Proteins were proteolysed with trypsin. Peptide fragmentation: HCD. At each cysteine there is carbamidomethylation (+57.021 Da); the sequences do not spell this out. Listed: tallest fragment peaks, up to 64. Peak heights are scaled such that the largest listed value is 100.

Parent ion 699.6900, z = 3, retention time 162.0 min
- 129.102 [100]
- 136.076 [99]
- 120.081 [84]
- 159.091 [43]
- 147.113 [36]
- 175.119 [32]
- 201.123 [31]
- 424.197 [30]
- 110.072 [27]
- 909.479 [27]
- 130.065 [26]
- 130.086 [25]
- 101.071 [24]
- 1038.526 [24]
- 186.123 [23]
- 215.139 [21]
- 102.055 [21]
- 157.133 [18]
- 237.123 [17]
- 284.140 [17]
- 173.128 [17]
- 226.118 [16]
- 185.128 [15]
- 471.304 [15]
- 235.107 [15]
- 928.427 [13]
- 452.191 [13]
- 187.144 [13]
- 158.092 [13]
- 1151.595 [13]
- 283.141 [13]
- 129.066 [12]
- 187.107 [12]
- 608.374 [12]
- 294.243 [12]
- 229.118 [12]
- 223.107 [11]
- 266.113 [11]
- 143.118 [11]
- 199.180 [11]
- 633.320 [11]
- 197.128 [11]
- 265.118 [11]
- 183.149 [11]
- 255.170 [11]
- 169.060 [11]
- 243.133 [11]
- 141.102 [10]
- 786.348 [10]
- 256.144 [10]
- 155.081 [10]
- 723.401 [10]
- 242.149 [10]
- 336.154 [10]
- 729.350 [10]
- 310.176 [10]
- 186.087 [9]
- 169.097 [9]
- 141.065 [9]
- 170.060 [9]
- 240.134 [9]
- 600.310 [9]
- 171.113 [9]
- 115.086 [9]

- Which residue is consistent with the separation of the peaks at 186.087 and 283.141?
  They sit 97.054 apart, and that matches proline (P) (residue mass 97.053).

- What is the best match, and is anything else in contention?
  QGPWATYAAIEWDGKIYK [0.99]

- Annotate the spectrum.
  * 101.071 = a(1)
* 102.055 = imm. E
* 129.102 = y(1)-H2O
* 130.086 = y(1)-NH3
* 136.076 = imm. Y
* 147.113 = y(1)
* 158.092 = a(2)
* 159.091 = imm. W
* 169.060 = b(2)-NH3
* 186.087 = b(2)
* 266.113 = b(3)-NH3
* 283.141 = b(3)
* 310.176 = y(2)
* 336.154 = ATY internal
* 452.191 = b(4)-NH3
* 608.374 = y(5)
* 723.401 = y(6)
* 786.348 = b(7)-H2O
* 909.479 = y(7)
* 928.427 = b(9)-H2O
* 1038.526 = y(8)
* 1151.595 = y(9)